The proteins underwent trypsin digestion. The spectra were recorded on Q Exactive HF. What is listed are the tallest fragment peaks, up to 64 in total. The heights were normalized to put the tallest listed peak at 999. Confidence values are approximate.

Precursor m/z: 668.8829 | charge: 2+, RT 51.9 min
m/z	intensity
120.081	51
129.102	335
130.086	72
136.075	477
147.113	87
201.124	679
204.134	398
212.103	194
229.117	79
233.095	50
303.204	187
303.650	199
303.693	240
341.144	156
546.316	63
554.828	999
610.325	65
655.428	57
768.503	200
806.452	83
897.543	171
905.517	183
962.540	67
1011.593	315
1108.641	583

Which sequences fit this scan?
#1 DLPNELRPVVGK | confident

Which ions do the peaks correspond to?
147.113 (y1), 204.134 (y2), 303.204 (y3), 655.428 (y6), 768.503 (y7), 897.543 (y8), 1011.593 (y9), 1108.641 (y10), 554.828 (y10 2+), 229.117 (b2), 129.102 (y1-H2O), 130.086 (y1-NH3), 546.316 (y10-NH3 2+), 201.124 (a2), 212.103 (internal PN), 341.144 (internal PNE)

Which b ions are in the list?
b2.

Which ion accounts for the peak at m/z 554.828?
Assignment for m/z 554.828: y10 2+, i.e. the last 10 residues (PNELRPVVGK), charge 2+.

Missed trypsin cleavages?
None present.

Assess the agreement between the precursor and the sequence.
The computed m/z is 668.8828; the error is therefore +0.1 ppm.